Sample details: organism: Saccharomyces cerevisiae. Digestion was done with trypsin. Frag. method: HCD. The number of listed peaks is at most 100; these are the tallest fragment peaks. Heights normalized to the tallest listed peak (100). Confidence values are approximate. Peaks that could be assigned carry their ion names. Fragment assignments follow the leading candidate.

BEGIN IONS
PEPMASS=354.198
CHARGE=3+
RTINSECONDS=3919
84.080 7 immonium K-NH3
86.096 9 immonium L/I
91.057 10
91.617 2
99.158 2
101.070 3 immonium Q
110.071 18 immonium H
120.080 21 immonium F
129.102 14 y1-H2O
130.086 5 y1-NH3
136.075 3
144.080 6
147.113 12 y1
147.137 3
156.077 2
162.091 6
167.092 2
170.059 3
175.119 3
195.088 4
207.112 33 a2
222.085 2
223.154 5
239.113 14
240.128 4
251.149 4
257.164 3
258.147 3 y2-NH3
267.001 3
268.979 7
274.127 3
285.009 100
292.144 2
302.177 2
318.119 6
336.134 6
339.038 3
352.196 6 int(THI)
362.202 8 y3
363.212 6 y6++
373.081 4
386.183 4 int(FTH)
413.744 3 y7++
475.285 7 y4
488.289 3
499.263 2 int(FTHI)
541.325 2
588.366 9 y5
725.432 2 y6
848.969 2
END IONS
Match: SFTHILSQK
Assignment confidence: near certain, 99%
Molecular formula: C48H77N13O14; Matched intensity: 43%; Bond coverage: 6 of 8; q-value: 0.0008; Neutral mass: 1059.572 Da